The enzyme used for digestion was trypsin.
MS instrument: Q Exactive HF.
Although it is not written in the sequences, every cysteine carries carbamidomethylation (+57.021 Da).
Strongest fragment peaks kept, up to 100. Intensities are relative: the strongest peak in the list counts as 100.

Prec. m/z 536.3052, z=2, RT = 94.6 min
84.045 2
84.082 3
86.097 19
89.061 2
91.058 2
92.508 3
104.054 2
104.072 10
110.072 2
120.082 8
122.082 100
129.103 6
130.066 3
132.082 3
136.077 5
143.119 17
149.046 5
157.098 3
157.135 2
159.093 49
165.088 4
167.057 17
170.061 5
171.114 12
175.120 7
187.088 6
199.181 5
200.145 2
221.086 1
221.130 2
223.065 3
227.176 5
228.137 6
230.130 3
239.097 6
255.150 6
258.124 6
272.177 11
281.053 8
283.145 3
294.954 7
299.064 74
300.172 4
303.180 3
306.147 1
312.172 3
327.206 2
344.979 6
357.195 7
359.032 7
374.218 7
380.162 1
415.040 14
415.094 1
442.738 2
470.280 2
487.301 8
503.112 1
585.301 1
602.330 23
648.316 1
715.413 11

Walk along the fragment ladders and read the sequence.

Precursor neutral mass is 1070.596 Da (m/z 536.3052, charge state 2+).

The y ladder begins at 19.018 (water plus a proton) and is read from the C-terminus:
y1 175.120: +156.102 = R
y2 303.180: +128.060 = Q
y3 374.218: +71.038 = A
y4 487.301: +113.083 = L/I
y5 602.330: +115.029 = D
y6 715.413: +113.083 = L/I
Going from the last y ion to the whole peptide (MH+): 356.19 = a gap, not read here

b ladder as read from the N-terminus, with a proton (1.007) as the base:
b2 171.114: +170.107 = a gap that may be A + V, or G + L/I (this step gives no order)
b3 357.195: +186.081 = W
b4 470.280: +113.085 = L/I
b5 585.301: +115.021 = D

The steps fix <170.107>WLDLAQR, where a mass stands for residues that they leave open. Mass does not tell L from I, so L stands for either.

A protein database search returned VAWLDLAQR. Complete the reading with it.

170.107 = VA (calculated 170.106)
Its calculated mass is 1070.587 Da, and the precursor gives 1070.596.

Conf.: near certain, 99%
Peaks accounted for: 159.093 (imm. W); 602.330 (y5+); 86.097 (imm. L/I); 143.119 (a2+); 171.114 (b2+); 715.413 (y6+); 487.301 (y4+); 175.120 (y1+); 357.195 (b3+); 374.218 (y3+); 303.180 (y2+); 84.045 (imm. Q-NH3); 470.280 (b4+); 442.738 (y7-NH3++); 585.301 (b5+)